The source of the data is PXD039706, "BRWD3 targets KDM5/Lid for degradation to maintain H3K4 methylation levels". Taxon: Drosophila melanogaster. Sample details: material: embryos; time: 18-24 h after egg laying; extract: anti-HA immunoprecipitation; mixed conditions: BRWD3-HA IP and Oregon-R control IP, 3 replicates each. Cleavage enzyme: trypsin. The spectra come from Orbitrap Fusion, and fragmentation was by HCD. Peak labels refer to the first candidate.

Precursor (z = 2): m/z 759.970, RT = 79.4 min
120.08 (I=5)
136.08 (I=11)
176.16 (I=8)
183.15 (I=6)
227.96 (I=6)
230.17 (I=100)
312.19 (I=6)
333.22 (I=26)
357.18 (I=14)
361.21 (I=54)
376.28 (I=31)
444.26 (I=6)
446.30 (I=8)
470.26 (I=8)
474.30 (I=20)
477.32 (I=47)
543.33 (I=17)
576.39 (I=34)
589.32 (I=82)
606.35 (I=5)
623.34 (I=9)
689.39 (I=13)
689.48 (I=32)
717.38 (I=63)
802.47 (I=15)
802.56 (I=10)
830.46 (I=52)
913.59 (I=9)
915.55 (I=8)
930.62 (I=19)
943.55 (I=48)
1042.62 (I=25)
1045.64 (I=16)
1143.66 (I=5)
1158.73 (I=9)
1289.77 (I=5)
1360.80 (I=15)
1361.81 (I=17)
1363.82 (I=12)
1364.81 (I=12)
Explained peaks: 230.17 (whole tag) | 333.22 (a1) | 357.18 (IDQ internal) | 361.21 (b1) | 376.28 (y1) | 446.30 (a2) | 470.26 (IDQL internal) | 474.30 (b2) | 477.32 (y2) | 576.39 (y3) | 589.32 (b3) | 689.39 (a4) | 689.48 (y4) | 717.38 (b4) | 802.47 (a5) | 802.56 (y5) | 830.46 (b5) | 913.59 (y6-NH3) | 915.55 (a6) | 930.62 (y6) | 943.55 (b6) | 1042.62 (b7) | 1045.64 (y7) | 1143.66 (b8) | 1158.73 (y8)
Ranked matches: {"(tmt)-MIDQLLVTK(tmt)": "very strong"}
Bonds covered: 8 of 8 | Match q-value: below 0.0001 | Measured neutral mass: 1517.925 Da